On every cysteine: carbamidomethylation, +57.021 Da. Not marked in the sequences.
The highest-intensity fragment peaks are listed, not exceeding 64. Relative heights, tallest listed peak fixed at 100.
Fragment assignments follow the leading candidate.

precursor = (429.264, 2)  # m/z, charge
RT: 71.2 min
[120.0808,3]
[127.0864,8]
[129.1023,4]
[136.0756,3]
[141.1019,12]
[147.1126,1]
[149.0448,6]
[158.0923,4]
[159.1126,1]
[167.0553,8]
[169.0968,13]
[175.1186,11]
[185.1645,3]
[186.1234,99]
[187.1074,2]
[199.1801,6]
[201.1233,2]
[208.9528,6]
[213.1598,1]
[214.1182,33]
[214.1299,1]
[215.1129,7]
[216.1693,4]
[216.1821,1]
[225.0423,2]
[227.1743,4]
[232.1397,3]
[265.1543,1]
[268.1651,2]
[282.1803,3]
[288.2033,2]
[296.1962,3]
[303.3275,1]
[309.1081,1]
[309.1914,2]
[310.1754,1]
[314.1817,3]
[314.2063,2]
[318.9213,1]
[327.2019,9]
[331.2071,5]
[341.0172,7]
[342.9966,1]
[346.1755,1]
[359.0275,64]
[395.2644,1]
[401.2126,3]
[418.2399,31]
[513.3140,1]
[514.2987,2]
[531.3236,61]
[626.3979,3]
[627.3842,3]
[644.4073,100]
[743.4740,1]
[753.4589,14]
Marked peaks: y1 +R 175.1186, y2 +G 232.1397, y3 +V 331.2071, y4 +S 418.2399, y5 +L 531.3236, y6 +I 644.4073, y7 +V 743.4740, b2 +NV 214.1182, b3 +I 327.2019, y1-NH3 158.0923, y2-H2O 214.1299, y2-NH3 215.1129, y3-NH3 314.1817, y4-NH3 401.2126, y5-H2O 513.3140, y5-NH3 514.2987, y6-NH3 627.3842, b3-H2O 309.1914, b3-NH3 310.1754, a2 186.1234, internal SV-CO 159.1126, internal SV-H2O 169.0968, internal VI-CO 185.1645, internal SV 187.1074, internal IL-CO 199.1801, internal LS 201.1233, internal VI 213.1598, internal IL 227.1743, internal ILS-H2O 296.1962, internal ILS 314.2063
Peptide candidates:
1. NVILSVGR: 99%
Modifications: none
Formula: C37H68N12O11
Calculated mass: 856.5131 Da
Bond coverage: 7 of 7
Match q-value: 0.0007
Neutral mass: 856.513 Da

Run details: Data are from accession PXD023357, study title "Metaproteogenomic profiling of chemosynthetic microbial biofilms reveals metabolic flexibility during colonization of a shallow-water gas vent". Conditions of this sample: organism: microbial mat metagenome (Epsilon- and Gammaproteobacteria); material: filamentous microbial biofilm; setting: shallow-water marine gas vent, about 3 m depth; extract: total protein, Laemmli buffer and urea, in-gel trypsin digest; method: label-free nanoLC-MS/MS, C18, Q Exactive HF, data-dependent acquisition. The enzyme used for digestion was trypsin.